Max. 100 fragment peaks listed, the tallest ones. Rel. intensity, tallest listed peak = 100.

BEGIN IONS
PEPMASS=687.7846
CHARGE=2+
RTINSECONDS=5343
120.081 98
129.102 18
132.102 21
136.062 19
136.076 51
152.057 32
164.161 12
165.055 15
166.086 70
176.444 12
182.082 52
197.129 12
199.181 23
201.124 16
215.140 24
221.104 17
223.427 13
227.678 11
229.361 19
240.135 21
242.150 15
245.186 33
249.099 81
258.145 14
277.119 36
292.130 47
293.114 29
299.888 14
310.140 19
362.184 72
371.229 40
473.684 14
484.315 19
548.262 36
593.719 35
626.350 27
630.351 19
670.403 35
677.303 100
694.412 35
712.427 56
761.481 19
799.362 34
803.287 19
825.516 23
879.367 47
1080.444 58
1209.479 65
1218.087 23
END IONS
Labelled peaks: 166.086 = y_1 +F, 249.099 = b_2 +[Gln->pyro-Glu]-QH, 362.184 = b_3 +I, 548.262 = b_4 +W, 677.303 = b_5 +E, 879.367 = b_7 +SD, 1080.444 = b_9 +SN, 1209.479 = b_10 +E, 277.119 = y_2-18, 221.104 = a_2, 120.081 = imm F
Interpretation: [Gln->pyro-Glu]-QHIWESDSNEF
How sure: 99%
Mods: cyclisation to pyroglutamate on the N-terminus
Chemical formula: C61H79N15O22
Monoisotopic mass: 1373.5524 Da
Error: +1.6 ppm
Matched intensity: 42%
Cleavages seen: 7 of 10
Order not shown by the fragments: Q1-H2, S6-D7, S8-N9

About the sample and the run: Organism of origin: Homo sapiens. Sample conditions: material: primary tumor tissue (colon); clinical group: colorectal adenocarcinoma; extract: HLA class I peptides (W6/32 immunoprecipitation). Sample preparation did not include digestion with a protease. Instrument | Orbitrap Ascend.